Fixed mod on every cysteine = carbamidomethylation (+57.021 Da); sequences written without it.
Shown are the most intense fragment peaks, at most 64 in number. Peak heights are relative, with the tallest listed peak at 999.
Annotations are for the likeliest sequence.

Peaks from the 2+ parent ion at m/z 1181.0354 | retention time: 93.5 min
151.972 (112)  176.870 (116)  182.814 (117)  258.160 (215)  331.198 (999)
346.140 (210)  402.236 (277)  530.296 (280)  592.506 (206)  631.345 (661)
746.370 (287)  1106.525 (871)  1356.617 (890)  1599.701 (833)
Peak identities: 331.20 (y3 +PSK); 402.24 (y4 +A); 530.30 (y6 +GA); 631.35 (y7 +T); 746.37 (y8 +D); 1106.53 (y12); 1356.62 (y14 +SY); 1599.70 (y16 +NE); 258.16 (a2)
First choice: WVSNQFNESYSSSVDTGAAPSK
Estimated probability: 0.90
Modified residues: none
Formula: C102H149N27O38
Bond coverage: 8 of 21
Species: Bdellovibrio bacteriovorus
Precursor neutral mass: 2360.056 Da

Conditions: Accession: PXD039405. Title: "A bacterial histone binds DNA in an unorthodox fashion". Conditions of this sample: organism: Bdellovibrio bacteriovorus; material: cells; extract: whole cell extract; method: Q Exactive, HCD, 120 min gradient. The proteins underwent trypsin digestion. Fragmentation type: HCD.